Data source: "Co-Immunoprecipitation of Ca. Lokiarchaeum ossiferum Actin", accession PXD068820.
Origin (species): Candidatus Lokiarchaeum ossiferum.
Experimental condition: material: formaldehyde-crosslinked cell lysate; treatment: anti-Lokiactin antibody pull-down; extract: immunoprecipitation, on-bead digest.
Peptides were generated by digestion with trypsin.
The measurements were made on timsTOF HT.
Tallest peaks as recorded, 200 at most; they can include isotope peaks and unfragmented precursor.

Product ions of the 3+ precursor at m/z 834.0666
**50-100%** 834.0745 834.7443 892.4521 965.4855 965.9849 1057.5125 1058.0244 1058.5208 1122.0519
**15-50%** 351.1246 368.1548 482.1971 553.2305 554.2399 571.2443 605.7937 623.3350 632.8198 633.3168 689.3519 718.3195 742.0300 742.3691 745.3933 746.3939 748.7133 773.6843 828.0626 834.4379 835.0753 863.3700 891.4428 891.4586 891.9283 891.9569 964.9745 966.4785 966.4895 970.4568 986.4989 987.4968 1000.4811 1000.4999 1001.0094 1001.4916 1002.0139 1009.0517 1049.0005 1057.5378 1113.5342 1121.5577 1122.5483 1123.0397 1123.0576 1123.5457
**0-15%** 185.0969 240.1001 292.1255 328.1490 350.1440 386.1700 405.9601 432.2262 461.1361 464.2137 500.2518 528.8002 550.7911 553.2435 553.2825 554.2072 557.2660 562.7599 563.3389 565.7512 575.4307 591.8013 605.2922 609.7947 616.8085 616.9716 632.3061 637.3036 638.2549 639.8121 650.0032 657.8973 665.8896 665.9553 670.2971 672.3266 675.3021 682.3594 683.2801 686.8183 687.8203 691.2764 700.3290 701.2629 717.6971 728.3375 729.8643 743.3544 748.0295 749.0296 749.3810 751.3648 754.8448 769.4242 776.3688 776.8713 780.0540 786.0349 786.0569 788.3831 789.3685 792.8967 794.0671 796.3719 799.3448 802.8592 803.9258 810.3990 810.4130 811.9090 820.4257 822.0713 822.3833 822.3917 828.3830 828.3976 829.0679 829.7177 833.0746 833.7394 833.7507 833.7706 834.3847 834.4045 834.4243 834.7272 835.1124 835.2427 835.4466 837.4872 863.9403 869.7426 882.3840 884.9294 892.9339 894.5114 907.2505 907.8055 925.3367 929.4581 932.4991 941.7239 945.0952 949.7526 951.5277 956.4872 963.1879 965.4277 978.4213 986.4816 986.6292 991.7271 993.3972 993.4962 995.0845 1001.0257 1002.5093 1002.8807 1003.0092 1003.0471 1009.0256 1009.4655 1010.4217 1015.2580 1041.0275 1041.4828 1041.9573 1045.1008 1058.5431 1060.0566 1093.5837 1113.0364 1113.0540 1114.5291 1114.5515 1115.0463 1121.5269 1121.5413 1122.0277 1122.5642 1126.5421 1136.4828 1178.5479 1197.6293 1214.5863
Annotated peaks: nothing assigned
Ranking: none found
Precursor neutral mass: 2499.178 Da